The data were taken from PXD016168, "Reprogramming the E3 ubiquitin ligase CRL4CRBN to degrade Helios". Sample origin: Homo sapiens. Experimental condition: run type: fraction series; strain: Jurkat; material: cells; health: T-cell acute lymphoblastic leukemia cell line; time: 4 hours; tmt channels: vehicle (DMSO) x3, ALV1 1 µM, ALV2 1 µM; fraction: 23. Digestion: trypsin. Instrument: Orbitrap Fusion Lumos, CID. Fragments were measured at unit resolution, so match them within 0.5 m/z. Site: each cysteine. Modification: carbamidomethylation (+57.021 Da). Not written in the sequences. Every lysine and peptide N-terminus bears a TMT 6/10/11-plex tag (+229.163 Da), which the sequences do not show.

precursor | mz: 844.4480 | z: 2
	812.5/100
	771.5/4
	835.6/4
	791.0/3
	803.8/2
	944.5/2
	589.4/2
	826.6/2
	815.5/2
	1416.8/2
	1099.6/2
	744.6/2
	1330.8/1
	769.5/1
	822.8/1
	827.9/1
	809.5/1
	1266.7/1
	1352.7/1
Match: QSGSPEEM(ox)VLLPR
Match probability: 0.90
Precursor error: +0.1 ppm; Intensity explained: 8%; Cleavages seen: 4 of 12; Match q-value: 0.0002; Observed mass: 1686.881 Da; Order not fixed by the main ion series: Q1-S4, P5-E6, M8-L11, P12-R13
What each peak is:
m/z 589.4: b_4
m/z 815.5: b_6
m/z 944.5: b_7
m/z 1416.8: b_11
m/z 835.6: precursor-H2O++